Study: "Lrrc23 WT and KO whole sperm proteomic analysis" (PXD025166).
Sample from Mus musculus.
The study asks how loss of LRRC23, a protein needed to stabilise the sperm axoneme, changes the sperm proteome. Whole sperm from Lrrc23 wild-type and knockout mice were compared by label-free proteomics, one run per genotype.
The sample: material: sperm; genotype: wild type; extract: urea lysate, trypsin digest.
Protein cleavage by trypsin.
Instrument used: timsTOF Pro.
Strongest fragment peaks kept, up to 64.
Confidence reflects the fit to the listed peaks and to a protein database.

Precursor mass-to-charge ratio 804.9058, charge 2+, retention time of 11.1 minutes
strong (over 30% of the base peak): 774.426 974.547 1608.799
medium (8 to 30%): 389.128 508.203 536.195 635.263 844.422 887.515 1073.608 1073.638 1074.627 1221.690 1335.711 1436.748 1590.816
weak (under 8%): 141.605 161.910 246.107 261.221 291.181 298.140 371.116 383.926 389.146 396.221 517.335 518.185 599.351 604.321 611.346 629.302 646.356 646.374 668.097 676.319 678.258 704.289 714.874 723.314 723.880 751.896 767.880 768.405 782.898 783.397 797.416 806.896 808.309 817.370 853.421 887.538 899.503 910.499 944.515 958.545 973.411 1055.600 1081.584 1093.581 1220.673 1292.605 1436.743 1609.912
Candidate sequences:
1. [+57.0215]-DTDFVSLQEELKK - high, 85%
Formula: C70H113N17O26 | Theoretical neutral mass: 1607.8043 Da | Precursor error: -4.5 ppm | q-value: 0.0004 | From protein: Sarcolemmal membrane-associated protein (Slmap, Q3URD3) | Protein's organism: Mus musculus | Measured neutral mass: 1607.797 Da
Peak labels: a(2) 246.11, b(3)-H2O 371.12, b(3) 389.13, a(4) 508.20, y(4) 517.34, b(4)-H2O 518.19, b(4) 536.20, b(5) 635.26, y(5) 646.37, b(6)-H2O 704.29, y(6) 774.43, b(7)-H2O 817.37, y(7) 887.52, y(8) 974.55, y(9)-H2O 1055.60, y(9) 1073.61, y(10) 1220.67, y(11) 1335.71, y(12) 1436.75, prec 1608.80